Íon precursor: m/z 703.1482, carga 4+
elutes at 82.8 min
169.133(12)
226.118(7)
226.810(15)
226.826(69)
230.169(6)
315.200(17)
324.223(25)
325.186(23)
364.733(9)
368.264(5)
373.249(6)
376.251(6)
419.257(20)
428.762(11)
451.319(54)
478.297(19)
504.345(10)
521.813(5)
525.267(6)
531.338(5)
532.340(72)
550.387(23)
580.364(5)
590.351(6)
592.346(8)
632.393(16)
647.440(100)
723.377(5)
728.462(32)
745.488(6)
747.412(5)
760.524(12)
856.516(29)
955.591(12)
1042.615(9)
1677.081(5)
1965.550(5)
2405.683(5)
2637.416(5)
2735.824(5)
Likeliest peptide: (tmtpro)-NIPVQVSGTYFAGGPAGELPVK(tmtpro) 0.90
Modified residues: a TMTpro tag on the N-terminus and a TMTpro tag on K22
Calculated mass: 2808.5671 Da
Precursor error: -1.2 ppm
Explained intensity: 61%
Cleavages seen: 10 of 21
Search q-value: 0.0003
Organism: Bdellovibrio bacteriovorus
Observed mass: 2808.564 Da
Residues the ladder does not order: P3-V4, G8-E18
What each peak is:
169.133(12) (n/a)
226.118(7) (internal GPA)
226.810(15) (n/a)
226.826(69) (n/a)
230.169(6) (n/a)
315.200(17) (n/a)
324.223(25) (y3^2+)
325.186(23) (internal PVQ)
364.733(9) (n/a)
368.264(5) (n/a)
373.249(6) (n/a)
376.251(6) (n/a)
419.257(20) (b1)
428.762(11) (n/a)
451.319(54) (y1)
478.297(19) (n/a)
504.345(10) (a2)
521.813(5) (n/a)
525.267(6) (n/a)
531.338(5) (n/a)
532.340(72) (b2)
550.387(23) (y2)
580.364(5) (n/a)
590.351(6) (n/a)
592.346(8) (n/a)
632.393(16) (n/a)
647.440(100) (y3)
723.377(5) (n/a)
728.462(32) (b4)
745.488(6) (n/a)
747.412(5) (n/a)
760.524(12) (y4)
856.516(29) (b5)
955.591(12) (b6)
1042.615(9) (b7)
1677.081(5) (n/a)
1965.550(5) (n/a)
2405.683(5) (n/a)
2637.416(5) (n/a)
2735.824(5) (n/a)

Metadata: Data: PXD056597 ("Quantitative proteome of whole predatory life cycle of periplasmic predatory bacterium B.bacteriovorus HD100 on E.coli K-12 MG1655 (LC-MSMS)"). Taxonomy: Bdellovibrio bacteriovorus HD100. Peptides were generated by digestion with trypsin. The experiment used Orbitrap Fusion Lumos as its mass spectrometer.